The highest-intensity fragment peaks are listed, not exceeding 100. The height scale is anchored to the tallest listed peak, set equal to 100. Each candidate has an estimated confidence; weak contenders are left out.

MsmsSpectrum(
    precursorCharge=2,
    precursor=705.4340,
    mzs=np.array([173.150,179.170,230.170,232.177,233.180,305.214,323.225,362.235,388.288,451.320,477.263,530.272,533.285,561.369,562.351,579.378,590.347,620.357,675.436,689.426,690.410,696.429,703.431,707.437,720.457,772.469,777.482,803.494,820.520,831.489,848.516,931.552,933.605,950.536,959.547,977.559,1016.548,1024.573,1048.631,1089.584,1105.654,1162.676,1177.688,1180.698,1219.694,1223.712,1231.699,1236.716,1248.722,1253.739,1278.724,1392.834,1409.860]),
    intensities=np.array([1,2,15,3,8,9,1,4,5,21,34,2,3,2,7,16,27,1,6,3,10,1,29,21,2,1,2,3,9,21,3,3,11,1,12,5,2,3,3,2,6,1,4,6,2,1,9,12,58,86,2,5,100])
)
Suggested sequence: [+304.2071]-GDLIQQK[+304.2071] (very strong, 99%)
Modifications: a TMTpro tag on the N-terminus and a TMTpro tag on K7
Chemical formula: C50[13C]14H110N12[15N]4O18
Calculated mass: 1408.8535 Da
Precursor error: -0.0 ppm
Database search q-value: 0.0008
Observed mass: 1408.853 Da
Order not fixed by the main ion series: none
Annotation: 305.214 [tag ion] | 362.235 [b1] | 451.320 [y1] | 477.263 [b2] | 561.369 [y2-H2O] | 562.351 [a3] | 579.378 [y2] | 590.347 [b3] | 675.436 [a4] | 689.426 [y3-H2O] | 690.410 [y3-NH3] | 696.429 [p-H2O++] | 703.431 [b4] | 707.437 [y3] | 803.494 [y4-NH3] | 820.520 [y4] | 831.489 [b5] | 931.552 [a6] | 933.605 [y5] | 959.547 [b6] | 1048.631 [y6] | 1409.860 [p]

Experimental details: The material is from Python bivittatus. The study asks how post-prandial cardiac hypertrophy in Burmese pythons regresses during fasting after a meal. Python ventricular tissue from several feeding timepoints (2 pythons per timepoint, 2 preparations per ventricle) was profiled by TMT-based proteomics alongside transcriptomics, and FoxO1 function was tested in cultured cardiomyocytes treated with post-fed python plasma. Digestion: trypsin. Recorded on Q Exactive HF-X. These are deconvoluted peaks, so an ion of higher charge, the precursor included, can appear at its 1+ m/z.